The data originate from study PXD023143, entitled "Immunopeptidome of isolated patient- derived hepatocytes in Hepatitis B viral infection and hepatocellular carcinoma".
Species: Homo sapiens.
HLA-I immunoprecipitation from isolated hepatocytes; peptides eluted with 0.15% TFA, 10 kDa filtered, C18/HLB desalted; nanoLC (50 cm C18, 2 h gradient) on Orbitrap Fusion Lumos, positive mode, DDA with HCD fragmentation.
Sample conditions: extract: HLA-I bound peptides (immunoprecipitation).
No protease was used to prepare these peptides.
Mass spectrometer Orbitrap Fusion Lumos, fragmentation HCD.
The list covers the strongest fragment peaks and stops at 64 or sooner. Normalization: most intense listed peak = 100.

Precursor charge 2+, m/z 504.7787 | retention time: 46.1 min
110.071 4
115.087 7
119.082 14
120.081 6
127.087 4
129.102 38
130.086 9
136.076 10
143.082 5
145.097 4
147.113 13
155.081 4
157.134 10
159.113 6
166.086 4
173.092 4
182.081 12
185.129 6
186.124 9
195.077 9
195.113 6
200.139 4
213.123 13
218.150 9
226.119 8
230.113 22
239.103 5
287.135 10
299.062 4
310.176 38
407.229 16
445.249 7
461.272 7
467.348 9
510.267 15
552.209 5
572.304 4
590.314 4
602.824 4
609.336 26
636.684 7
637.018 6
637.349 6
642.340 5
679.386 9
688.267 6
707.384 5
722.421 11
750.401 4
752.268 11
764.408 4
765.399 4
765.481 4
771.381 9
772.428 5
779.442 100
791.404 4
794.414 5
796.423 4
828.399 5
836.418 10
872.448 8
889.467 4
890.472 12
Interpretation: TQGLVTRAY
Reliability: confident
Molecular formula: C44H73N13O14
Theoretical neutral mass: 1007.5400 Da
Precursor mass error: +2.8 ppm
Matched intensity: 35%
Protein's organism: Homo sapiens
Neutral mass: 1007.543 Da
Order not shown by the fragments: T1-Q2, T6-A8
Peaks accounted for: y7 at 779.442, y5 at 609.336, b2 at 230.113, y4 at 510.267, y1 at 182.081, y8-NH3 at 890.472, y6 at 722.421, b3 at 287.135, immonium Y at 136.076, y8-H2O++ at 445.249
Further peaks fit a co-eluting peptide: AM[Oxidation]RPGLEGY/2 at m/z 505.24, with y2 at 239.103, b6 at 642.340, b7 at 771.381, y7 at 791.404, b8 at 828.399